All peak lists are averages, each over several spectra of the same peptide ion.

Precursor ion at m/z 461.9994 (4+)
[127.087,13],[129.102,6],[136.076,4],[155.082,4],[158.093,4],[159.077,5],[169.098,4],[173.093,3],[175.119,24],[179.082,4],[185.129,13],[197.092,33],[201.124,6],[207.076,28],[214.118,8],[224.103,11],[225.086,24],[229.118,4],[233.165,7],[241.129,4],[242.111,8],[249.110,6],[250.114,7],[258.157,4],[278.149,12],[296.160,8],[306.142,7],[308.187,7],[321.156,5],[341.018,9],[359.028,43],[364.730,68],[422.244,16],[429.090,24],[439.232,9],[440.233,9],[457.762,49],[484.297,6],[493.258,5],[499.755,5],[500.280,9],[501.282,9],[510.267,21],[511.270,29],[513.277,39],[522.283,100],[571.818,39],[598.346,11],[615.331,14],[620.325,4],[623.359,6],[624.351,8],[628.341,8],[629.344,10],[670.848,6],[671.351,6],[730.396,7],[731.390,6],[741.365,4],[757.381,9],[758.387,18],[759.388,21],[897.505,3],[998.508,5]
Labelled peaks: 158.093 [y1-NH3+] | 175.119 [y1+] | 185.129 [internal AL] | 201.124 [internal VE-CO] | 229.118 [internal VE] | 296.160 [b3-NH3+] | 308.187 [y5++] | 364.730 [y6++] | 422.244 [y7++] | 457.762 [y8++] | 484.297 [y4-NH3+] | 513.277 [y9-H2O++] | 522.283 [y9++] | 571.818 [y10++] | 598.346 [y5-NH3+] | 615.331 [y11++] | 758.387 [y13-NH3++]
What it could be:
#1 QALRM(+15.99)SVEADINGLRR (99%)
Chemical formula: C75H133N27O25S
Calculated monoisotopic mass: 1843.9687 Da
Matched intensity: 47%
Protein: Keratin, type I cytoskeletal 19 (KRT19, P08727)
Position in protein: 173-188
Taxon: Homo sapiens
Order not fixed by the main ion series: Q1-M5, N12-R15

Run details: In terms of species, the sample is from Homo sapiens. The fragmentation method was HCD.